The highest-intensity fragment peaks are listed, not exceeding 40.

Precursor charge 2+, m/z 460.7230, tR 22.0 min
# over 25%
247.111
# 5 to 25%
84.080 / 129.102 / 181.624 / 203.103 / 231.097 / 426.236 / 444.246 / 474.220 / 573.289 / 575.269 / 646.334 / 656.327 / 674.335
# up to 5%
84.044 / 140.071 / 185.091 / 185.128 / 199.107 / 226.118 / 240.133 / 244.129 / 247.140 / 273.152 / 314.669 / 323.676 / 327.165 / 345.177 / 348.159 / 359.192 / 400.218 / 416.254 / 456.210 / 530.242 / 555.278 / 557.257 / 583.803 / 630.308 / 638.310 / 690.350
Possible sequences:
1. TEKDVTPM: 0.98
Calculated monoisotopic mass: 919.4321 Da | Precursor mass error: -0.7 ppm | Intensity explained: 69% | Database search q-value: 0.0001 | Observed mass: 919.431 Da | Stretches of unproven order: T1-E2, P7-M8
Annotated peaks: y(2) = 247.111; y(3) = 348.159; y(6) = 690.350; b(2) = 231.097; b(3) = 359.192; b(4) = 474.220; b(5) = 573.289; b(6) = 674.335; b(4)-H2O = 456.210; b(5)-H2O = 555.278; b(6)-H2O = 656.327; a(2) = 203.103; internal TP = 199.107; internal KD = 244.129; internal KDVT = 444.246; imm(E-H2O) = 84.044; imm(K-NH3) = 84.080

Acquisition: Derived from Arabidopsis thaliana. Conditions of this sample: genotype: DCS1 overexpression (YFP tag); treatment: immunoprecipitation bait DCS1 (YFP tag). Digestion protease: trypsin. Fragment spectra were generated by HCD and measured on Orbitrap Fusion.